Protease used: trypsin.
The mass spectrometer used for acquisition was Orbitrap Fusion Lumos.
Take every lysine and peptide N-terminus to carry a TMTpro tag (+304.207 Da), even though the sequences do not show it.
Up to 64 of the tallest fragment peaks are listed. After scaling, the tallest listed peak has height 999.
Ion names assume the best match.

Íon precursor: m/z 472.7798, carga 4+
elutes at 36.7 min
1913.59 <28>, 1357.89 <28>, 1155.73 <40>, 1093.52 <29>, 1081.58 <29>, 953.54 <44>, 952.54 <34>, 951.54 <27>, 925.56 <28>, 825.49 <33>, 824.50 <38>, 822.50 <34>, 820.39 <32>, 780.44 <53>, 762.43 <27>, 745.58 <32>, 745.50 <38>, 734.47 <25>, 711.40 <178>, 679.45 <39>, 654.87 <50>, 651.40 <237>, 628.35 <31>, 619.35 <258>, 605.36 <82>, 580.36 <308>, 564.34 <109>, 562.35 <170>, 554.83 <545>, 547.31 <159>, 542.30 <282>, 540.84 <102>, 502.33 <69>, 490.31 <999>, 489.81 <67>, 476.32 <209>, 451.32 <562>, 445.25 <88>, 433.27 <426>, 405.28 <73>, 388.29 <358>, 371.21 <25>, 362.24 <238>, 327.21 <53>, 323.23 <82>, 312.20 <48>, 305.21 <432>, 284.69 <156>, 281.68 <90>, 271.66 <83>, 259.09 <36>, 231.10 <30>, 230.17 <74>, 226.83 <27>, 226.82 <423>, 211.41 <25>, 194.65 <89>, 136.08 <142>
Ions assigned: 490.31 -> b4 2+ | 451.32 -> y1 | 554.83 -> b5 2+ | 305.21 -> tag ion | 433.27 -> b2 | 580.36 -> y2 | 619.35 -> b6 2+ | 362.24 -> b1 | 651.40 -> y3 | 562.35 -> y2-H2O | 547.31 -> b3 | 281.68 -> y2-H2O 2+ | 405.28 -> a2 | 780.44 -> y4 | 654.87 -> b7 2+ | 259.09 -> internal EE | 231.10 -> internal EE-CO | 762.43 -> y4-H2O
Best match: GANKEEAEK
Confidence in the match: very high
Modified residues: only the fixed ones
Mass error: +0.9 ppm
Cleavages seen: 8 of 8
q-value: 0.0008